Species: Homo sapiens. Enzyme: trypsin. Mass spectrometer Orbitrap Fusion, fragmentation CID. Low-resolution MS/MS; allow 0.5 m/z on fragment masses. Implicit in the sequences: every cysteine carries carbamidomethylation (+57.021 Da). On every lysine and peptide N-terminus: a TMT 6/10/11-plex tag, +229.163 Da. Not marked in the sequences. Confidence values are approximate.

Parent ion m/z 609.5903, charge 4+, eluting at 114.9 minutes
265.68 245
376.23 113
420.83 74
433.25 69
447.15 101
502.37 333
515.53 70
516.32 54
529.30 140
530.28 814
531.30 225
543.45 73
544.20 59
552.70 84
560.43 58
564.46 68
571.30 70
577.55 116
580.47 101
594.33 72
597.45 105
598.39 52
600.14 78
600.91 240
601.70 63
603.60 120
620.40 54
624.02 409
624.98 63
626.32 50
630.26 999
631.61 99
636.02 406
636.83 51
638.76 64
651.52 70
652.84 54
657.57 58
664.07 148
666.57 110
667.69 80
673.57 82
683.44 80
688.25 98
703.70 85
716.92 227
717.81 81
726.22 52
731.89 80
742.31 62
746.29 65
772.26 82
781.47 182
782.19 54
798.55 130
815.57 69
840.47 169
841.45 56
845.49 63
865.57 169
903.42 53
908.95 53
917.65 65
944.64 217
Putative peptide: VTVTPIYTDGEGVSVSAPGK
How sure: 99%
Elemental formula: C103[13C]8H181N23[15N]2O35; Theoretical neutral mass: 2434.3361 Da; Precursor mass error: -1.6 ppm; Backbone bonds with an ion: 12 of 19; Protein match: Collagen alpha-1(XIV) chain (COL14A1, Q05707); Protein's organism: Homo sapiens; Observed mass: 2434.332 Da; Order not fixed by the main ion series: V1-V3, P5-I6, D9-G10, E11-G12, S14-V15, S16-A17
Explained peaks: 376.23 = y_1, 433.25 = y_2, 530.28 = y_3, 688.25 = y_5, 580.47 = y_10 2+, 666.57 = y_12 2+, 716.92 = y_13 2+, 798.55 = y_14 2+, 903.42 = y_16 2+, 529.30 = b_3, 630.26 = b_4, 840.47 = b_6, 502.37 = b_7 2+, 638.76 = b_10 2+, 731.89 = b_12 2+, 781.47 = b_13 2+, 865.57 = b_15-H2O 2+, 908.95 = b_16-H2O 2+, 531.30 = y_3 iso1, 841.45 = b_6 iso1